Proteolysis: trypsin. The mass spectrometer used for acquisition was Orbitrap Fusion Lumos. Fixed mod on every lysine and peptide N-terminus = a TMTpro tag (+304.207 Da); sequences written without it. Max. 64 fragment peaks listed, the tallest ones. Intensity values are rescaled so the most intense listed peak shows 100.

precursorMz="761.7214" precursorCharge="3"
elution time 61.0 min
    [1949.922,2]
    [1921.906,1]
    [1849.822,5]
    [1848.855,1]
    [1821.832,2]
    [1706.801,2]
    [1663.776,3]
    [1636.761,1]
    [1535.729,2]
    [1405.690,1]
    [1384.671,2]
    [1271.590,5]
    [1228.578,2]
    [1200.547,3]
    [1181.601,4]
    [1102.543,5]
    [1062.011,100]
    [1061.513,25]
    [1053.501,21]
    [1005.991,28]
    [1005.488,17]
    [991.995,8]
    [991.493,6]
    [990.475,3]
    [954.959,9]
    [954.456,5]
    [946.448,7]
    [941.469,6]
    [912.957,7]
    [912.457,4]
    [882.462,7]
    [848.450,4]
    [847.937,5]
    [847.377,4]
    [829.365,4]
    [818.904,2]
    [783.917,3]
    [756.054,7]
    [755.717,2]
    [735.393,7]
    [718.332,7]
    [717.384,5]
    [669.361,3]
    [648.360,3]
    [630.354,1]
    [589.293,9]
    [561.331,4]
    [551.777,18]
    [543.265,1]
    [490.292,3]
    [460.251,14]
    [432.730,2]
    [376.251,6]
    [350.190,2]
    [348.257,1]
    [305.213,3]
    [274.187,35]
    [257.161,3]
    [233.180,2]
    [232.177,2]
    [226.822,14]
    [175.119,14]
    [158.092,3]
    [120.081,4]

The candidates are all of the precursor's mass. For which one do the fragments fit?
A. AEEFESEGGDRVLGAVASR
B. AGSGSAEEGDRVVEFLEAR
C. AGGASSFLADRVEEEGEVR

AGGASSFLADRVEEEGEVR, candidate C. Totals of matched b and y ions: 3 for A, 5 for B and 21 for C.

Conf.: very high
Annotation: Imm-F (120.081) | y1-NH3+ (158.092) | y1+ (175.119) | y2-NH3+ (257.161) | y2+ (274.187) | whole tag (305.213) | a1+ (348.257) | b1+ (376.251) | y4+ (460.251) | b3+ (490.292) | y9-NH3++ (543.265) | y9++ (551.777) | b4+ (561.331) | y5+ (589.293) | b5-H2O+ (630.354) | b5+ (648.360) | b11++ (669.361) | b6-H2O+ (717.384) | y6+ (718.332) | b6+ (735.393) | parent-H2O+++ (755.717) | y7-H2O+ (829.365) | y7+ (847.377) | b14++ (847.937) | b7+ (882.462) | b15++ (912.457) | b15++ M+1 (912.957) | y8+ (946.448) | y18++ (954.456) | y18++ M+1 (954.959) | b17++ (1005.488) | b17++ M+1 (1005.991) | y9+ (1102.543) | b10+ (1181.601) | y10-NH3+ (1200.547) | y11-NH3+ (1271.590) | y12-NH3+ (1384.671)